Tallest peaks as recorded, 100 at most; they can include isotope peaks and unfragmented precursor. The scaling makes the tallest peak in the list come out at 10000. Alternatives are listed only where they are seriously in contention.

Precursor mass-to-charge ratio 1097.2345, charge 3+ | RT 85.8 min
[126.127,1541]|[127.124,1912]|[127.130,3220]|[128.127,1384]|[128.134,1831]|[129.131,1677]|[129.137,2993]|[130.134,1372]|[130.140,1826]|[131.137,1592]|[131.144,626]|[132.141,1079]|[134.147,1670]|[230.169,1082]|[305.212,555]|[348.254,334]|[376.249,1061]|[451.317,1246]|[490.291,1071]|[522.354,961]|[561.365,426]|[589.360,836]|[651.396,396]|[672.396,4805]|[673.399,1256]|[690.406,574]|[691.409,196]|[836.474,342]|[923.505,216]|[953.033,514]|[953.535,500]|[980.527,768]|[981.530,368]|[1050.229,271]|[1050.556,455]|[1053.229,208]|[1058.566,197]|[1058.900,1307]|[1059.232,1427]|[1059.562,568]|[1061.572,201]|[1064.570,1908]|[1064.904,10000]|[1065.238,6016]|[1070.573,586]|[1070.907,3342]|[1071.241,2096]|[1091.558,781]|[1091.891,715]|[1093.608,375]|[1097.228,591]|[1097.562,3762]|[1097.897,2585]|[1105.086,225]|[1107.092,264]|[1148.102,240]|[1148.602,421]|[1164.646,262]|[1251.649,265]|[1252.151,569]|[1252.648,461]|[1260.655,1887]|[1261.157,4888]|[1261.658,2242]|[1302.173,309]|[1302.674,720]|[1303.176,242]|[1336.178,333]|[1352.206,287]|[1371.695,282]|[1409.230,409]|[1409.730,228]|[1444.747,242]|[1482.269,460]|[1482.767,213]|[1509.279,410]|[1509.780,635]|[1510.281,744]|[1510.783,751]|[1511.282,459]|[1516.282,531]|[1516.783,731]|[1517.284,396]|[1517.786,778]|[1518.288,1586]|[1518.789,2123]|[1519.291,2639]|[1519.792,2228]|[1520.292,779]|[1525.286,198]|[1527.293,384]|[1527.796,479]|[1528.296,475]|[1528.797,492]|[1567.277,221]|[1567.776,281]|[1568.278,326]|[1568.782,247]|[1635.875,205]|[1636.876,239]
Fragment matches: 126.127 -> tag reporter, 127.124 -> tag reporter, 127.130 -> tag reporter, 128.127 -> tag reporter, 128.134 -> tag reporter, 129.131 -> tag reporter, 129.137 -> tag reporter, 130.134 -> tag reporter, 130.140 -> tag reporter, 131.137 -> tag reporter, 131.144 -> tag reporter, 132.141 -> tag reporter, 134.147 -> tag reporter, 305.212 -> whole tag, 348.254 -> a1, 376.249 -> b1, 451.317 -> y1, 490.291 -> b2, 522.354 -> y2, 561.365 -> a3, 589.360 -> b3, 651.396 -> y3, 672.396 -> b4-H3PO4, 673.399 -> b4-H3PO4 13C, 836.474 -> y5, 923.505 -> y6, 953.033 -> y16^2, 953.535 -> y16^2 13C, 980.527 -> y7, 981.530 -> y7 13C, 1064.570 -> precursor-H3PO4^3, 1091.558 -> precursor-NH3^3, 1091.891 -> precursor-NH3^3 13C, 1093.608 -> y8, 1097.228 -> precursor^3, 1148.102 -> y20^2, 1148.602 -> y20^2 13C, 1164.646 -> y9, 1251.649 -> y22-H2O^2, 1252.151 -> y22-NH3^2, 1252.648 -> y22-NH3^2 13C, 1260.655 -> y22^2, 1261.157 -> y22^2 13C, 1261.658 -> y22^2 13C2, 1302.173 -> y23-H3PO4^2, 1302.674 -> y23-H3PO4^2 13C, 1303.176 -> y23-H3PO4^2 13C2, 1635.875 -> y14, 1636.876 -> y14 13C
Top candidate: [TMTpro]-ANVT[Phospho]PQSSSELRPTTTAALGSGQEAK[TMTpro] (more likely than not); else [TMTpro]-ANVTPQS[Phospho]SSELRPTTTAALGSGQEAK[TMTpro] (less likely)
The peaks do not settle the modification site.

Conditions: Conditions of this sample: fraction: 7. Protein cleavage by trypsin. Fragmented using HCD.